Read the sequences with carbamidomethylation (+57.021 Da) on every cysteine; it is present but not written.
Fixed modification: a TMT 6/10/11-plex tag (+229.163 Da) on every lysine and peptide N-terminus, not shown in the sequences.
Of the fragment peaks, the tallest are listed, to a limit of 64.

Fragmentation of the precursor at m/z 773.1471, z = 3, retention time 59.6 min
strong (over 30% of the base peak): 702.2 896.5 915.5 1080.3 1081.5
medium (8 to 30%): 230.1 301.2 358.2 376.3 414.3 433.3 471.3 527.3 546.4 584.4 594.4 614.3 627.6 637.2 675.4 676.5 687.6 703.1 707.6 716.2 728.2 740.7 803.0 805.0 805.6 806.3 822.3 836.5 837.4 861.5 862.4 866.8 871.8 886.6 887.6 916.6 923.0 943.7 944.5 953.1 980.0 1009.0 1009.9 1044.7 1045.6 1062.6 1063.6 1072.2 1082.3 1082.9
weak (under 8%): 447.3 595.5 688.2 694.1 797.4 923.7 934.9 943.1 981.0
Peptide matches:
  ALLSVSDKTGLVELGK	99%
Elemental formula: C96[13C]12H188N21[15N]3O30; Monoisotopic mass: 2316.4237 Da; Order not fixed by the main ion series: S6-D7, L11-V12
Peaks accounted for: 301.2 (b1) | 358.2 (y1-18) | 376.3 (y1) | 414.3 (b2) | 433.3 (y2) | 527.3 (b3) | 546.4 (y3) | 614.3 (b4) | 637.2 (b8(2+)) | 675.4 (y4) | 676.5 (y4 isotope) | 687.6 (b9(2+)) | 702.2 (y9(2+)) | 716.2 (b10(2+)) | 803.0 (y11(2+)) | 822.3 (b12(2+)) | 886.6 (b13(2+)) | 896.5 (y13(2+)) | 915.5 (b7) | 916.6 (b7 isotope) | 943.1 (b14(2+)) | 944.5 (y7) | 953.1 (y14(2+)) | 1009.0 (y15(2+)) | 1045.6 (y8)

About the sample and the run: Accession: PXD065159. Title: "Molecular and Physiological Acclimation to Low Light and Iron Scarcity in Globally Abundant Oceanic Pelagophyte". Species sampled: Pelagomonas calceolata. Sample conditions: strain: CCMP1756; material: cells; medium: Aquil synthetic seawater; mixed conditions: iron replete, deplete and resupply at high and low light, day and night, plus pooled reference; fraction: 9. Digestion of the proteins employed trypsin. Spectra from LTQ Orbitrap Velos, fragmentation method CID. Fragments were measured at unit resolution, so match them within 0.5 m/z.